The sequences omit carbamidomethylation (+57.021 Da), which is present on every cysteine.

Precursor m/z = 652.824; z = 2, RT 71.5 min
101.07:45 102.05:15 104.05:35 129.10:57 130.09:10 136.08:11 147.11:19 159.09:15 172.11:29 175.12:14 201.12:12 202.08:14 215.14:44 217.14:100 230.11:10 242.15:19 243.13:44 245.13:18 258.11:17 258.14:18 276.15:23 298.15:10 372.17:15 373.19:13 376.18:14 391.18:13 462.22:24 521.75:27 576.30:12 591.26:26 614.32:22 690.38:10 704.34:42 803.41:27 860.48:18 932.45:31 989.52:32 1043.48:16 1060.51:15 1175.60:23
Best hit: MLQEVLEADEK
P(correct): 99%
Mods: none
Chemical formula: C55H93N13O21S
Theoretical neutral mass: 1303.6330 Da
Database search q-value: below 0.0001
Protein match: PDZ and LIM domain protein 2 (PDLIM2, A0A671U7W3)
Position in protein: 256-266
Neutral mass: 1303.633 Da
Fragment matches: a2 at 217.14; y1-H2O at 129.10; imm(Q) at 101.07; int(LE) at 243.13; int(LE-CO) at 215.14; y6 at 704.34; imm(M) at 104.05; y8 at 932.45; y9-H2O 2+ at 521.75; y7 at 803.41; y5 at 591.26; y4 at 462.22; y2 at 276.15; int(LQ) at 242.15; y1 at 147.11; b2 at 245.13; y2-H2O at 258.14; int(QE) at 258.11; y9-NH3 at 1043.48; y9 at 1060.51; imm(E) at 102.05; y3 at 391.18; b3 at 373.19; y1-NH3 at 130.09; int(QE-CO) at 230.11

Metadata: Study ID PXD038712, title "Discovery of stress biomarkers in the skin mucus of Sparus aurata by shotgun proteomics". Sample organism: Sparus aurata. Sample conditions: material: skin mucus; treatment: hypoxia. The digest was prepared with trypsin. Spectra from Q Exactive.